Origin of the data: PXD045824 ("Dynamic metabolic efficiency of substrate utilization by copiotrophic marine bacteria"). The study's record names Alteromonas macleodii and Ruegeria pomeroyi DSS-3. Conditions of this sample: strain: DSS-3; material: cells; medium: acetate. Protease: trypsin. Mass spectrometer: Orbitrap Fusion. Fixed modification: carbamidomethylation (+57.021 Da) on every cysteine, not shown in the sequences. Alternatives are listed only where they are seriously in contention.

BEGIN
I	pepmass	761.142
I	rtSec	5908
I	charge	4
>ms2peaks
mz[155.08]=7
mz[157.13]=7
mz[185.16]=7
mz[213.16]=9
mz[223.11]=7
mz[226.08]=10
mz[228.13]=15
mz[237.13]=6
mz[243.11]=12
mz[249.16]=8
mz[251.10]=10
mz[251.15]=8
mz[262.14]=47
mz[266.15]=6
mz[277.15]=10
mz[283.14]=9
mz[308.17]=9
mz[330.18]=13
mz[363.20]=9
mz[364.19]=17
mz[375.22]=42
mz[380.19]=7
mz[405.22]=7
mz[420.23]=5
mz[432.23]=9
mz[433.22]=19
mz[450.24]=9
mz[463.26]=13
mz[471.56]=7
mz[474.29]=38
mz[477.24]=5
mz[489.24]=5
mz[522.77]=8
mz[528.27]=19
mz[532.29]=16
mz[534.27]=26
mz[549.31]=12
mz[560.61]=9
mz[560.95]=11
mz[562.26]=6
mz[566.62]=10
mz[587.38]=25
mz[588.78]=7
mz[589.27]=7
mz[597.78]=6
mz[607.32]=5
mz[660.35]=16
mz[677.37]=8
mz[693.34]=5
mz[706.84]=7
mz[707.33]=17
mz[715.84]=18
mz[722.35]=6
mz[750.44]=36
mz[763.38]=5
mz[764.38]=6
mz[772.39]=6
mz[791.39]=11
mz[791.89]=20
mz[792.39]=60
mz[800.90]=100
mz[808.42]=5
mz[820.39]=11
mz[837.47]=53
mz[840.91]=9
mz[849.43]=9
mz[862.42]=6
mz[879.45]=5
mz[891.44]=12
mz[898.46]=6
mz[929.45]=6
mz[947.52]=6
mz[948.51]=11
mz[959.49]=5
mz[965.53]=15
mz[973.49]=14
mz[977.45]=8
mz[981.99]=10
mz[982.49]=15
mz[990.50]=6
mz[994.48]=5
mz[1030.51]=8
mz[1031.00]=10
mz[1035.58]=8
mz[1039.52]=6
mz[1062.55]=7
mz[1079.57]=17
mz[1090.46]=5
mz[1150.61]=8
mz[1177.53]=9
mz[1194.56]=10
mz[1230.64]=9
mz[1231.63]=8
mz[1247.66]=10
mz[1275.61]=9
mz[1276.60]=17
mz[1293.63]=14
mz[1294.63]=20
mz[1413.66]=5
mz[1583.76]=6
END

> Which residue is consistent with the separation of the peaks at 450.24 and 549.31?
Gap of 99.07 observed, consistent with residue mass 99.07 for valine (V).

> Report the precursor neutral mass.
3040.539 Da, calculated as (m/z − 1.00728) × 4.

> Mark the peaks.
262.14: y2 +DK; 375.22: y3 +I; 474.29: y4 +V; 587.38: y5 +I; 750.44: y6 +Y; 837.47: y7 +S; 965.53: y8 +Q; 1079.57: y9 +N; 1150.61: y10 +A; 1247.66: y11 +P; 450.24: b4; 549.31: b5 +V; 677.37: b6 +Q; 808.42: b7 +M; 879.45: b8 +A; 994.48: b9 +D; 562.26: b10++ +E; 1194.56: b11 +A; 597.78: b11++; 1293.63: b12 +V; 715.84: b13++ +H; 772.39: b14++ +I; 800.90: b15++ +G; 534.27: b15+++; 849.43: b16++ +P; 566.62: b16+++; 981.99: b19++ +PPA; 947.52: y8-H2O; 948.51: y8-NH3; 1062.55: y9-NH3; 1230.64: y11-NH3; 432.23: b4-H2O; 433.22: b4-NH3; 532.29: b5-NH3; 660.35: b6-NH3; 330.18: b6-H2O++; 791.39: b7-NH3; 862.42: b8-NH3; 977.45: b9-NH3; 1177.53: b11-NH3; 588.78: b11-H2O++; 589.27: b11-NH3++; 1275.61: b12-H2O; 1276.60: b12-NH3; 1413.66: b13-NH3; 706.84: b13-H2O++; 707.33: b13-NH3++; 763.38: b14-H2O++; 1583.76: b15-NH3; 791.89: b15-H2O++; 792.39: b15-NH3++; 840.91: b16-NH3++; 973.49: b19-NH3++; 1030.51: b20-NH3++; 155.08: internal-GP; 185.16: internal-IV-CO; 213.16: internal-IV; 223.11: internal-SY-CO; 228.13: internal-VQ; 237.13: internal-HV; 243.11: internal-NQ; 249.16: internal-YI-CO; 251.10: internal-SY; 251.15: internal-LH; 266.15: internal-PPA; 277.15: internal-YI; 283.14: internal-PAN; 308.17: internal-AVH; 363.20: internal-PPPA; 364.19: internal-SYI; 380.19: internal-PPAN; 405.22: internal-HIGP; 463.26: internal-SYIV; 477.24: internal-PPPAN; 982.49: b19++ iso1; 1294.63: b12 iso1

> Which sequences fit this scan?
QALHVQMADEAVHIGPPPANQSYIVIDK
Probability correct: 99%